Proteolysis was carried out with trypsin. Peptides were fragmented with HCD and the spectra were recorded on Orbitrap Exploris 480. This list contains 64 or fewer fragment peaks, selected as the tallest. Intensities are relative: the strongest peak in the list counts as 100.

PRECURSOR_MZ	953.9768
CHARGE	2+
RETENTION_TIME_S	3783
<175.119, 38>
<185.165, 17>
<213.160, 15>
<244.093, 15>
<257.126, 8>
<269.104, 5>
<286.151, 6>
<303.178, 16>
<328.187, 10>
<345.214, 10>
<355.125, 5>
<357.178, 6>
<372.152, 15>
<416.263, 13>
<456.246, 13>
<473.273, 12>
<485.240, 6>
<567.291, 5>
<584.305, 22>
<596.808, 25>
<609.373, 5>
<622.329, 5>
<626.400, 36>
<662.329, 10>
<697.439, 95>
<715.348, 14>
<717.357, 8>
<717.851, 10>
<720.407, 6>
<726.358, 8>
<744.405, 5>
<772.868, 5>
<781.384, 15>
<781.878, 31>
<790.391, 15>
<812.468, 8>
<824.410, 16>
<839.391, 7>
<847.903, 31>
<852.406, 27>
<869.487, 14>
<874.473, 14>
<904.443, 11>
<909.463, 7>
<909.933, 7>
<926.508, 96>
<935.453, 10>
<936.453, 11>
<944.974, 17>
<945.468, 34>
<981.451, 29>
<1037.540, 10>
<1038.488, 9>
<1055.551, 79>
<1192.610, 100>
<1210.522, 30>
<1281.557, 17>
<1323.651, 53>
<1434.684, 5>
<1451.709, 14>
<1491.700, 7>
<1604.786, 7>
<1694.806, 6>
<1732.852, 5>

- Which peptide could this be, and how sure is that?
  1. VLDQQMHEGGDAPLLQR | very strong

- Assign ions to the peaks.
  y1 175.119, y2 303.178, y3 416.263, y5 626.400, y6 697.439, y7 812.468, y8 869.487, y9 926.508, y10 1055.551, y11 1192.610, y11²⁺ 596.808, y12 1323.651, y12²⁺ 662.329, y13 1451.709, y13²⁺ 726.358, y14²⁺ 790.391, y15 1694.806, y15²⁺ 847.903, y16²⁺ 904.443, b2 213.160, b3 328.187, b4 456.246, b5 584.305, b6 715.348, b7 852.406, b8 981.451, b11 1210.522, b12 1281.557, b14 1491.700, b15 1604.786, b16 1732.852, y2-NH3 286.151, y5-NH3 609.373, y10-H2O 1037.540, y13-NH3 1434.684, y13-H2O²⁺ 717.357, y13-NH3²⁺ 717.851, y14-H2O²⁺ 781.384, y14-NH3²⁺ 781.878, y15-NH3²⁺ 839.391, a2 185.165, a7 824.410, precursor-H2O²⁺ 944.974, precursor-NH3²⁺ 945.468, int. DQ 244.093, int. QQ 257.126, int. LDQ 357.178, int. DQQ 372.152, int. LDQQ 485.240

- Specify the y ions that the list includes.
  y1, y2, y3, y5, y6, y7, y8, y9, y10, y11, y12, y13, y14, y15 and y16.